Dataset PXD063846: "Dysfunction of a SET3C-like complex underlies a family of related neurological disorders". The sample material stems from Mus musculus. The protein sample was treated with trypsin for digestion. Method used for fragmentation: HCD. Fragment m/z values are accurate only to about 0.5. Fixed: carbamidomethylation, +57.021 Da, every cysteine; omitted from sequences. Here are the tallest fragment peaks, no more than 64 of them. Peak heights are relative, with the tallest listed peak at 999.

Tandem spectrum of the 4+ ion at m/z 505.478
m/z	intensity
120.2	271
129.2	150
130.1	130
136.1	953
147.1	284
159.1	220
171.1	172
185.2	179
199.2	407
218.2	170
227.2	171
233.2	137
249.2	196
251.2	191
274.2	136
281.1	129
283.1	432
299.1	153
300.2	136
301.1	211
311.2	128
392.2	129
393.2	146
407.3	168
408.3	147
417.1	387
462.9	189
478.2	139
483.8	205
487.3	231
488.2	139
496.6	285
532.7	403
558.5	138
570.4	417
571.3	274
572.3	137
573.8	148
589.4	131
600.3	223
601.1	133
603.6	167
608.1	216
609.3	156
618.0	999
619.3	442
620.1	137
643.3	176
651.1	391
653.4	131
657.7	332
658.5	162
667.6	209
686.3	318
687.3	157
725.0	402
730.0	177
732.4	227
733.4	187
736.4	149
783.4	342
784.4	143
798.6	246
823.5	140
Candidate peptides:
1. YFLHDDRDDGVDYW(kyn)AK: probable
Bond coverage: 10 of 15
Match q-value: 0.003
Protein match: Bcl-2-associated transcription factor 1 (Bclaf1, Q8K019)
Organism: Mus musculus
Neutral mass: 2017.883 Da
Order taken from the database: D5-D9, Y13-W14
Identified fragments: 618.0: b_10^2+, 136.1: imm. Y, 619.3: y_15^3+, 283.1: a_2, 570.4: y_14^3+, 532.7: y_13^3+, 725.0: b_12^2+, 686.3: y_5, 147.1: y_1, 120.2: imm. F, 798.6: y_13^2+, 667.6: b_11^2+, 730.0: y_12^2+, 218.2: y_2, 687.3: y_5 iso1, 589.4: b_9^2+, 281.1: b_4^2+, 311.2: b_2